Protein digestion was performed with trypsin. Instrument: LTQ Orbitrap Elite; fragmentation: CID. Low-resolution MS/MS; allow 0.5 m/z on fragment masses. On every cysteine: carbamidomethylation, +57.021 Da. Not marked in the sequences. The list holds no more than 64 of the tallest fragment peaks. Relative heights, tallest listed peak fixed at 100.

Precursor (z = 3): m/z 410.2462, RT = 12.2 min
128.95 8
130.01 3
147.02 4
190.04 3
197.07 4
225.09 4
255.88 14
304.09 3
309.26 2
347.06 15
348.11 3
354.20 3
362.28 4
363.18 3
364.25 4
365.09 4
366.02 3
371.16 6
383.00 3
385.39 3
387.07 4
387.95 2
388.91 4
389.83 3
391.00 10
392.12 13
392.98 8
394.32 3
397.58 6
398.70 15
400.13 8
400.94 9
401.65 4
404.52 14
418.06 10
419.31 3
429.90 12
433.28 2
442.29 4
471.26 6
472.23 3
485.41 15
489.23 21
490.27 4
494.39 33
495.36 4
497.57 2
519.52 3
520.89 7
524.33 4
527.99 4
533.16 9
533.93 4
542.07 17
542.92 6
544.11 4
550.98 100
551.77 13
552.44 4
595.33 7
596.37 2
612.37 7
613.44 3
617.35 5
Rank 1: KLEAK(+42.01)KAAAEK (prob. 0.98)
Molecular formula: C54H97N15O17
Calculated mass: 1227.7187 Da
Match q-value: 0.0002
Protein: Methylcytosine dioxygenase TET2 (TET2, Q6N021)
Protein positions: 1468-1478
Protein's organism: Homo sapiens
Neutral mass: 1227.717 Da
Stretches of unproven order: A9-E10
Identified fragments: [(147.02, "y1"), (347.06, "y3"), (371.16, "b3"), (400.13, "y4-H2O"), (404.52, "parent-H2O+++"), (418.06, "y4"), (429.90, "y8++"), (442.29, "b4"), (485.41, "y9-H2O++"), (489.23, "y5"), (490.27, "y5 M+1"), (494.39, "y9++"), (542.07, "b10++ or y10-H2O++"), (550.98, "y10++"), (612.37, "b5"), (613.44, "b5 M+1"), (617.35, "y6")]